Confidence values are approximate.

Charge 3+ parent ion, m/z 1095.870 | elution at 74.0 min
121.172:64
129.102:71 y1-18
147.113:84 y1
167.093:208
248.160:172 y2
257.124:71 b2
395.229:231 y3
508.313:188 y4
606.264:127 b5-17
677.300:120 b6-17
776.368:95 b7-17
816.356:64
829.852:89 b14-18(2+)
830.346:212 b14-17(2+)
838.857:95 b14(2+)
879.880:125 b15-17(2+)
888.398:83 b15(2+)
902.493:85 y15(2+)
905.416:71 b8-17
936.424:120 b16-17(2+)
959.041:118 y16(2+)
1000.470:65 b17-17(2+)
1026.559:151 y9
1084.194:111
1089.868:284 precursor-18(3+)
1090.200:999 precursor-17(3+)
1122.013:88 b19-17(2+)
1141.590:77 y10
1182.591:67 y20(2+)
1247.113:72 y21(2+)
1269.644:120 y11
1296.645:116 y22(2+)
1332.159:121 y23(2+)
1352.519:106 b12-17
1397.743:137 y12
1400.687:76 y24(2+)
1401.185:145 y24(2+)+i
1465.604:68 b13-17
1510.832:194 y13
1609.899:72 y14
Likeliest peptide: QQTQHAVEGDC(+57.02)DIH(+57.02)VLKQDGQFSVLFTK (highly likely, 90%)
Modifications: carbamidomethylation on C11 and carbamidomethylation on H14 | Theoretical neutral mass: 3284.5884 Da | Explained intensity: 92% | Species: Bos taurus | Precursor neutral mass: 3284.588 Da | Order taken from the database: T3-Q4, G9-D12, G20-V24

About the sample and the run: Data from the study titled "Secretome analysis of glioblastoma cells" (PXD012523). Taxonomy: Homo sapiens. Sample conditions: strain: LN308 glioblastoma cell line; material: conditioned medium (secretome); medium: serum-free DMEM; extract: ethanol-precipitated proteins, tryptic digest. enzyme=trypsin. The instrument was Q Exactive, and the fragmentation method was HCD.